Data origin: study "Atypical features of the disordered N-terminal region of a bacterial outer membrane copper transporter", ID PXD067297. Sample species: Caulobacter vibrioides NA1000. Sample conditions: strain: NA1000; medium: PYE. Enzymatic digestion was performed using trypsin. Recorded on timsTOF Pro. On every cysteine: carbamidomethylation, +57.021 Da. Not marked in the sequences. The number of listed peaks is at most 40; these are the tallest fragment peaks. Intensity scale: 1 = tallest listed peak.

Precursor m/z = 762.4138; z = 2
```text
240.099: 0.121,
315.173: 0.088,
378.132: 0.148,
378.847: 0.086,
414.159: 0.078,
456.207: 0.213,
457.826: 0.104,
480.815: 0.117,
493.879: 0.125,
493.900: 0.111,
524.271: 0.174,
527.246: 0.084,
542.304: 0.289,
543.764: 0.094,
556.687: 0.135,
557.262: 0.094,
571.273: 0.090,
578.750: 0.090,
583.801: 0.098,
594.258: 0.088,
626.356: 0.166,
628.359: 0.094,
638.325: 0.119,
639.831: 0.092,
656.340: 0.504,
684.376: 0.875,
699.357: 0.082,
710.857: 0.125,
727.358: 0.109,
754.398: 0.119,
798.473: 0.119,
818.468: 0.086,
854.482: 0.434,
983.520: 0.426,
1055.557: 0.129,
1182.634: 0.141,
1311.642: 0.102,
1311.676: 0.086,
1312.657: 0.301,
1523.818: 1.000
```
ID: LVEQAEGLGTTLHR (prob. 90%)
PTMs: none; Chemical formula: C65H110N20O22; Share of listed intensity explained: 50%; Bond coverage: 6 of 13; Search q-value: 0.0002; Order taken from the database: L1-V2, Q4-A5, G9-R14
Explained peaks: 524.271 [b5-NH3], 656.340 [y12^2], 684.376 [y6], 727.358 [b7], 854.482 [y8], 983.520 [y9], 1182.634 [y11], 1311.676 [y12], 1523.818 [p]